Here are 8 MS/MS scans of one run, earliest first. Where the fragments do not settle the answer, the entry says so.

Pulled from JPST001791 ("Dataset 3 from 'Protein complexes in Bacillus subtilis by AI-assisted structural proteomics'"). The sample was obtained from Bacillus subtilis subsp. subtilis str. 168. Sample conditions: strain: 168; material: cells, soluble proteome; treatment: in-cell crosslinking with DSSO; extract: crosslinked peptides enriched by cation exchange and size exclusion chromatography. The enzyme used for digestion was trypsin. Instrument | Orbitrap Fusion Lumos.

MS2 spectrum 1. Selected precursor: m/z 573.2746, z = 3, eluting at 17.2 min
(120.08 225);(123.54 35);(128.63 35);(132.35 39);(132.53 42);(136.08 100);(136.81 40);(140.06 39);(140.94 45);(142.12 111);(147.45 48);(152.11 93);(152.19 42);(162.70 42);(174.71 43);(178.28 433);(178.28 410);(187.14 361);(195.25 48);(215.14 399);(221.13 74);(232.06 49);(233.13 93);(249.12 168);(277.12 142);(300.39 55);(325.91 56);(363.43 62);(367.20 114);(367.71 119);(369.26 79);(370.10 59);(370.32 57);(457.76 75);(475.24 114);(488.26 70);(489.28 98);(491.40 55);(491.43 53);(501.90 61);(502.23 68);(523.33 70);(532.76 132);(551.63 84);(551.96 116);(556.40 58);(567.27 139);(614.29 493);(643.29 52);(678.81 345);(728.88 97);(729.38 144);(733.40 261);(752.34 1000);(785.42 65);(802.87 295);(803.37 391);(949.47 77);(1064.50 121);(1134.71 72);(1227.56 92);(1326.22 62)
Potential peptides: unidentified
Observed mass: 1716.802 Da

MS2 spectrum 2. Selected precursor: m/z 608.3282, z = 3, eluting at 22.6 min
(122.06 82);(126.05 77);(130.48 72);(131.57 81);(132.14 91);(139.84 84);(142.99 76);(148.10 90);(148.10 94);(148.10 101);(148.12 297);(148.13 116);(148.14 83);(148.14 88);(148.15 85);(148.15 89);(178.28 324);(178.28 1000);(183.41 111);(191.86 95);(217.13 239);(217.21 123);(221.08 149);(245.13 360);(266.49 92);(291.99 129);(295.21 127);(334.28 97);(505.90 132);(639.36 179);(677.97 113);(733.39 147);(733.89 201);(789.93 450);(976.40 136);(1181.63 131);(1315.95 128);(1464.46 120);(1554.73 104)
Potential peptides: unidentified
Observed mass: 1821.963 Da

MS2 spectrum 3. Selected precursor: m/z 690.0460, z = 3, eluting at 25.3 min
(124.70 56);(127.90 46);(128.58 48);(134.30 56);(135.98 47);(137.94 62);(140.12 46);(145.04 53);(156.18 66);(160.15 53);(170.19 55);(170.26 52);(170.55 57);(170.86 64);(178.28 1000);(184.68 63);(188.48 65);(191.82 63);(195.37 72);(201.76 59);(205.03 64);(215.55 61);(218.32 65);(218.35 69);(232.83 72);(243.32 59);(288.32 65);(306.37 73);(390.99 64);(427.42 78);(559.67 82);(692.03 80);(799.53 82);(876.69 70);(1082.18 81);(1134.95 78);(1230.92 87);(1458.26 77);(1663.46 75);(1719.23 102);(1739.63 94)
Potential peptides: no reliable match
Observed mass: 2067.116 Da

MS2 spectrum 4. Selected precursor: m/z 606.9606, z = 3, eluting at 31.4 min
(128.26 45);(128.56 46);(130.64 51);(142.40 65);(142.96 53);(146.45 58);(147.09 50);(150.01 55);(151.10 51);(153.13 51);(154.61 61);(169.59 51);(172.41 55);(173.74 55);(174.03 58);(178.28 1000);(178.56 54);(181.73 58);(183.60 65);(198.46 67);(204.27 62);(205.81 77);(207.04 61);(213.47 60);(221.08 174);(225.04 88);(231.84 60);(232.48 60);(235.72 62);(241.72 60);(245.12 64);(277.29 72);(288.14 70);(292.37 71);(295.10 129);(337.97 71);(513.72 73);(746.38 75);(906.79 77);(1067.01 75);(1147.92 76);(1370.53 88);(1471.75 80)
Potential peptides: unknown
Observed mass: 1817.860 Da

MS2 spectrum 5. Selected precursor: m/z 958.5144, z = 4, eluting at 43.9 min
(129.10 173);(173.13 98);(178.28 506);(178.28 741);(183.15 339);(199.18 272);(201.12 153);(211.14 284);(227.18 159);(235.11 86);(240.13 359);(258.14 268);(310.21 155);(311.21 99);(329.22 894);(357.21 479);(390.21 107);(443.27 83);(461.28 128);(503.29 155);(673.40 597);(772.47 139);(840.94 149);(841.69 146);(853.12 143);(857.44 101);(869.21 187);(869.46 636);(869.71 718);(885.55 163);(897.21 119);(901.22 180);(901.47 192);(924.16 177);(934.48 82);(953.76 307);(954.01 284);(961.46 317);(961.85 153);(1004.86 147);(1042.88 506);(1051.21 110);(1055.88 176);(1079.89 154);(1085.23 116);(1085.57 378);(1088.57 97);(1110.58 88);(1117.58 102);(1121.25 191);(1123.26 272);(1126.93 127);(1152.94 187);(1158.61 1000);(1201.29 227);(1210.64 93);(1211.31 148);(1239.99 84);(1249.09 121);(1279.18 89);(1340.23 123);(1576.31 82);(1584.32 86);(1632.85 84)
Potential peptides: no reliable match
Observed mass: 3830.028 Da

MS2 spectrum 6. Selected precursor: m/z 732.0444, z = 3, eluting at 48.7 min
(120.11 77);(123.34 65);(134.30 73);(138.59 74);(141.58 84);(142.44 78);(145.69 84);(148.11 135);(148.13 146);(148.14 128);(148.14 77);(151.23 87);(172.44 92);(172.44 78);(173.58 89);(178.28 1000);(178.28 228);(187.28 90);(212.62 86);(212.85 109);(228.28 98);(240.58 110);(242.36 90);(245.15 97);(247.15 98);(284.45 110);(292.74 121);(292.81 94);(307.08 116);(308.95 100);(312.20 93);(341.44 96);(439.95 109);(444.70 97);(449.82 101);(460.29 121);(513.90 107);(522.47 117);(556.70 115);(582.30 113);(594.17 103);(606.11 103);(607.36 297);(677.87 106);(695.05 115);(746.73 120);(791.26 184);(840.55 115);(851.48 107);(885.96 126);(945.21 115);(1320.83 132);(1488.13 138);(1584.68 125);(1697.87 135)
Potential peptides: no peptide assigned
Observed mass: 2193.111 Da

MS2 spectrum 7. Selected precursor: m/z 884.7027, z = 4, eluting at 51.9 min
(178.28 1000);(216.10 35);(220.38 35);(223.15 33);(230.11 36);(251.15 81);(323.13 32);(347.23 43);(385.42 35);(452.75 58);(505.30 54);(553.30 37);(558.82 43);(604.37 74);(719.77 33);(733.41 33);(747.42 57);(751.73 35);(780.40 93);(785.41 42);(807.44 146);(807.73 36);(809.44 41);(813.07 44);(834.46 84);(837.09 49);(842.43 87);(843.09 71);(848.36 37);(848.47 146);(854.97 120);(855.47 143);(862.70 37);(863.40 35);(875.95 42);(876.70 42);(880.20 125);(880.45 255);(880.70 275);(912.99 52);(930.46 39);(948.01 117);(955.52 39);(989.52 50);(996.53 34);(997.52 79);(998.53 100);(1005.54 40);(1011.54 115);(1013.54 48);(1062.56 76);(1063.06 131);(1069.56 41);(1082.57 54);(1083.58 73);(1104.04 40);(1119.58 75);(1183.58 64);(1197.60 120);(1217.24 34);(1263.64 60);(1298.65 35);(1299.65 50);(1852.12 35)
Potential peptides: unknown
Observed mass: 3534.782 Da

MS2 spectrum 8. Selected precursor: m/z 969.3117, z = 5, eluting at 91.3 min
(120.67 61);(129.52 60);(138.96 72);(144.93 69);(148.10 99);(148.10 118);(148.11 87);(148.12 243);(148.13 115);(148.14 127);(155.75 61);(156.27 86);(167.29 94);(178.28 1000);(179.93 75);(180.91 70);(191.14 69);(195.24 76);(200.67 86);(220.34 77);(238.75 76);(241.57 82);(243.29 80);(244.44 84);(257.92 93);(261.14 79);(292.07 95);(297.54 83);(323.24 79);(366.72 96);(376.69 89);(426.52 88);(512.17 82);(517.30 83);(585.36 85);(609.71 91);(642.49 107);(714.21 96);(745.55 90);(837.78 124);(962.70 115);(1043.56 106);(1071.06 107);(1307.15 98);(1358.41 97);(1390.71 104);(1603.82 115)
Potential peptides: unidentified
Observed mass: 4841.522 Da